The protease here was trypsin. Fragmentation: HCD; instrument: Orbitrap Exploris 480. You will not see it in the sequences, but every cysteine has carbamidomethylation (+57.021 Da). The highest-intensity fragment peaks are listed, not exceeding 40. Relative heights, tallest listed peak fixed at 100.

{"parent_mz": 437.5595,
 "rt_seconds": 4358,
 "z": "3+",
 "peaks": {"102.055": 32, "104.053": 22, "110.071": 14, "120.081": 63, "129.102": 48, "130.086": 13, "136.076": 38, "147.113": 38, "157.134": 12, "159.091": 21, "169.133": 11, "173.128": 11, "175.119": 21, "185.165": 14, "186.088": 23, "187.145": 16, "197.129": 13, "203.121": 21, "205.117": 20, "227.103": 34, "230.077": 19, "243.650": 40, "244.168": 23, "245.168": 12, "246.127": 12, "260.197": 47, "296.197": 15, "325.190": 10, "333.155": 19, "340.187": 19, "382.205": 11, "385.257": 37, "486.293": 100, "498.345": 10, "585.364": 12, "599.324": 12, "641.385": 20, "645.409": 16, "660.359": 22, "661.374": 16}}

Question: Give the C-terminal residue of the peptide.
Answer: Lysine, K.

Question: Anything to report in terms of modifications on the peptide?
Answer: None to report.

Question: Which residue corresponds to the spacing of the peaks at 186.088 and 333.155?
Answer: The difference is 147.067, which corresponds to phenylalanine (F), residue mass 147.068.

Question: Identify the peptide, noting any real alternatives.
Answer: {"ANFYTEVPELK": "confident, 99%"}

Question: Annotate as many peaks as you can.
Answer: 102.055 immonium E, 120.081 immonium F, 129.102 y1-H2O, 130.086 y1-NH3, 136.076 immonium Y, 147.113 y1, 169.133 int(VP-CO), 186.088 b2, 197.129 int(VP), 227.103 int(PE), 243.650 y4^2, 260.197 y2, 333.155 b3, 340.187 int(PEL), 486.293 y4, 585.364 y5

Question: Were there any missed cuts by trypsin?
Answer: Missed cleavages: none.

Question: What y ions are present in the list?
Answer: y1, y2, y4 and y5.